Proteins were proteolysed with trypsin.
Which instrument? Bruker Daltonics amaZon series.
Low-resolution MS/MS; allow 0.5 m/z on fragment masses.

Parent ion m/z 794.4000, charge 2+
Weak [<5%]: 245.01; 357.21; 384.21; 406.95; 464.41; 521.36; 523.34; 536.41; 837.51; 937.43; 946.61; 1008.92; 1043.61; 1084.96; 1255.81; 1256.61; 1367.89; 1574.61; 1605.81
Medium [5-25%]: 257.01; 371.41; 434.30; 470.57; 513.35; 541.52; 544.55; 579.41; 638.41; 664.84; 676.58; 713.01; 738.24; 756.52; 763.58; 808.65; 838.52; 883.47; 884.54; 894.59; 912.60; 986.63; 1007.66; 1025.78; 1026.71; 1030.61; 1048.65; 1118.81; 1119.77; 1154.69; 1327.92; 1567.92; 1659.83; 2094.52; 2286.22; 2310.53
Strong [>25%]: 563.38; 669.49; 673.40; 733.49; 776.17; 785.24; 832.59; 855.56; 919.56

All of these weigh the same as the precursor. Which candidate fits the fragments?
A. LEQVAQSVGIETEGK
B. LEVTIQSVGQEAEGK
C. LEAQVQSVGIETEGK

Candidate A: LEQVAQSVGIETEGK. b and y ions with a match: 19 for A, 3 for B and 16 for C.

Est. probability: 0.99
Fragment assignments: 371.41 (b3) | 434.30 (y4) | 470.57 (b4) | 513.35 (a5) | 523.34 (b5-H2O) | 541.52 (b5) | 563.38 (y5) | 669.49 (b6) | 673.40 (y13^2) | 676.58 (y6) | 733.49 (y7) | 738.24 (y14^2) | 756.52 (b7) | 785.24 (parent-H2O^2) | 832.59 (y8) | 837.51 (b8-H2O) | 838.52 (b8-NH3) | 855.56 (b8) | 884.54 (a9) | 894.59 (b9-H2O) | 912.60 (b9) | 919.56 (y9) | 1007.66 (b10-H2O) | 1025.78 (b10) | 1026.71 (b10 isotope) | 1030.61 (y10-NH3) | 1118.81 (y11) | 1119.77 (y11 isotope) | 1154.69 (b11) | 1255.81 (b12) | 1367.89 (b13-NH3)